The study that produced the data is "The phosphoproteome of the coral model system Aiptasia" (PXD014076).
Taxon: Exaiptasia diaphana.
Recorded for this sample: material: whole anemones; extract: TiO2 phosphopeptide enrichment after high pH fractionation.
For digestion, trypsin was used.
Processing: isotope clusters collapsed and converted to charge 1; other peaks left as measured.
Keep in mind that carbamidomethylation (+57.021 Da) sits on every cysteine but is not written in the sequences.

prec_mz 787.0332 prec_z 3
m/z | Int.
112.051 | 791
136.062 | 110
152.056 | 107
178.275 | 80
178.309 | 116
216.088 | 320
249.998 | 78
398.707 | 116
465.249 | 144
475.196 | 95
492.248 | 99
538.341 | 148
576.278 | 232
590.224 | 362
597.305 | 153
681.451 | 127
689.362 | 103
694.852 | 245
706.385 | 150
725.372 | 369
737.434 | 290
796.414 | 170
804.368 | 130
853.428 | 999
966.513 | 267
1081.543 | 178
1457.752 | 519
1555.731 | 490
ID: QLGS[Phospho]PQLPS[Phospho]PLDIGAGAGEVHR
Confidence: 0.90
Elemental formula: C95H157N29O37P2
Precursor mass error: +0.3 ppm
Backbone bonds with an ion: 7 of 21
Protein: E3 ubiquitin-protein ligase UNKL (A0A913X8F1)
Protein positions: 574-595
Fragment ions: 398.707 is y8²⁺, 465.249 is b5-H3PO4, 475.196 is int(LPS[Phospho]P), 590.224 is int(PS[Phospho]PLD), 597.305 is y5, 706.385 is b7-H3PO4, 725.372 is y7, 796.414 is y8, 804.368 is b7, 853.428 is y9, 966.513 is y10, 1081.543 is y11, 1457.752 is y15-H3PO4, 1555.731 is y15